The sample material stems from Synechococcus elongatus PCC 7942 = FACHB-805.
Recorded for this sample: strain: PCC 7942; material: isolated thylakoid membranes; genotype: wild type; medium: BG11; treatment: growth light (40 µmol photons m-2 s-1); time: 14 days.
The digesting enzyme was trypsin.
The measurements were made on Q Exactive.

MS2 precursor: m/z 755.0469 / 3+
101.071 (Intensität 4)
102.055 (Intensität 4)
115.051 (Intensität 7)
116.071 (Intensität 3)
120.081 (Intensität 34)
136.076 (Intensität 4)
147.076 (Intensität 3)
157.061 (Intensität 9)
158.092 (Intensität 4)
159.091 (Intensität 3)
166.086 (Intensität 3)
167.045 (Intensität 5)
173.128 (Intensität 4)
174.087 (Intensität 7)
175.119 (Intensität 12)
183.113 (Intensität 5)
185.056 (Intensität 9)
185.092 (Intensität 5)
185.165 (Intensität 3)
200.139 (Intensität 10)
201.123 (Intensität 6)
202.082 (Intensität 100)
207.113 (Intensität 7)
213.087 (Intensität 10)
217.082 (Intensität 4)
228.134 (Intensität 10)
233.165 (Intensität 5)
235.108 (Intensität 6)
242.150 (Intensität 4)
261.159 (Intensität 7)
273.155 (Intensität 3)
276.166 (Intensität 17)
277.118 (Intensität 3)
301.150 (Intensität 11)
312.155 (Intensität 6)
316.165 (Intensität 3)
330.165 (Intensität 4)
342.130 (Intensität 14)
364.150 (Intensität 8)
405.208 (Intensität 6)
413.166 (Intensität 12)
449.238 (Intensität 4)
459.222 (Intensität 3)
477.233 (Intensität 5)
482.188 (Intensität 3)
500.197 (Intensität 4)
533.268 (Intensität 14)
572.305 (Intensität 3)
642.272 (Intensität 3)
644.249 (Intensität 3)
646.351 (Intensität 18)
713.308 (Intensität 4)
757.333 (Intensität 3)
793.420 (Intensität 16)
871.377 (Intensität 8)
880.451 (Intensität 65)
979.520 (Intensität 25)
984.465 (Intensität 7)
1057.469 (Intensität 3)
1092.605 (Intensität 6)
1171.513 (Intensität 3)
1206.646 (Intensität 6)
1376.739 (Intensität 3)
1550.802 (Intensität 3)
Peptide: SNVPDEASSGLNLVSFLQETR [very high]
Modifications: none
Precursor error: +2.7 ppm
Share of listed intensity explained: 80%
Bonds covered: 14 of 20
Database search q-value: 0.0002
Protein match: Protein translocase subunit SecE (secE, Q31QK1)
Protein's organism: Synechococcus elongatus
Precursor neutral mass: 2262.119 Da
Residues whose order the peaks leave open: S1-N2, P4-E6, S8-L11
Interpreted peaks: 175.119 = y1 +R, 276.166 = y2 +T, 405.208 = y3 +E, 533.268 = y4 +Q, 646.351 = y5 +L, 793.420 = y6 +F, 880.451 = y7 +S, 979.520 = y8 +V, 1092.605 = y9 +L, 1206.646 = y10 +N, 1550.802 = y14, 202.082 = b2 +SN, 301.150 = b3 +V, 642.272 = b6 +PDE, 713.308 = b7 +A, 1057.469 = b11, 1171.513 = b12 +N, 158.092 = y1-NH3, 185.056 = b2-NH3, 174.087 = a2, 273.155 = a3, 185.092 = internal PD-CO, 200.139 = internal LN-CO, 207.113 = internal SF-CO, 213.087 = internal PD, 228.134 = internal LN, 233.165 = internal FL-CO, 235.108 = internal SF, 242.150 = internal LQ, 261.159 = internal FL, 312.155 = internal VPD, 342.130 = internal PDE, 413.166 = internal PDEA, 500.197 = internal PDEAS, 101.071 = imm Q, 102.055 = imm E, 120.081 = imm F